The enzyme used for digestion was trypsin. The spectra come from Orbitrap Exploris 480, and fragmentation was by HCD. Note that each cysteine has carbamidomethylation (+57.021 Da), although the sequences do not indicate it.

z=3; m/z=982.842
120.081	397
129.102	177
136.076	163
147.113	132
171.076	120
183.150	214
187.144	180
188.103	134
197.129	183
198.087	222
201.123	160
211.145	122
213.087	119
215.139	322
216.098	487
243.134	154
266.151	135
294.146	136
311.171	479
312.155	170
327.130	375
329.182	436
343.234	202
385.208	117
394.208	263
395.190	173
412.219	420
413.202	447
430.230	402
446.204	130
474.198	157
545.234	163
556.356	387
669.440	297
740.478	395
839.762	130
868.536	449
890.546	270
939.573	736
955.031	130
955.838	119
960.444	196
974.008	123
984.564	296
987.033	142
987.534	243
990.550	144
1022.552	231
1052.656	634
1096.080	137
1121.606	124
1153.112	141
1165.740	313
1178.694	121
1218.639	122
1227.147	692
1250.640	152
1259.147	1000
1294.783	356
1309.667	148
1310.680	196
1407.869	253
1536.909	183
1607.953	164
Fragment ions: 147.113 y1 | 343.234 y3 | 556.356 y5 | 669.440 y6 | 740.478 y7 | 868.536 y8 | 939.573 y9 | 1052.656 y10 | 1165.740 y11 | 1294.783 y12 | 1407.869 y13 | 1536.909 y14 | 1607.953 y15 | 987.033 y18^2+ | 1022.552 y19^2+ | 1096.080 y20^2+ | 1153.112 y21^2+ | 1259.147 y23^2+ | 1309.667 y24^2+ | 216.098 b2 | 329.182 b3 | 430.230 b4 | 129.102 y1-18 | 955.031 y18-64^2+ | 990.550 y19-64^2+ | 1227.147 y23-64^2+ | 1250.640 y23-17^2+ | 198.087 b2-18 | 311.171 b3-18 | 312.155 b3-17 | 412.219 b4-18 | 413.202 b4-17 | 188.103 a2 | 187.144 int(LT-28) | 197.129 int(PV) | 201.123 int(SL) | 213.087 int(PD) | 215.139 int(LT) | 243.134 int(EL) | 327.130 int(PDN) | 474.198 int(PDNF) | 545.234 int(PDNFA) | 120.081 imm. F | 987.534 y18^2+ 13C
Hits:
1. QSLTPDNFASM[Oxidation]MAELEILAQALGRPVK: 0.60
2. QSLTPDNFASMM[Oxidation]AELEILAQALGRPVK: 0.40
Localization is not certain.
Observed mass: 2945.504 Da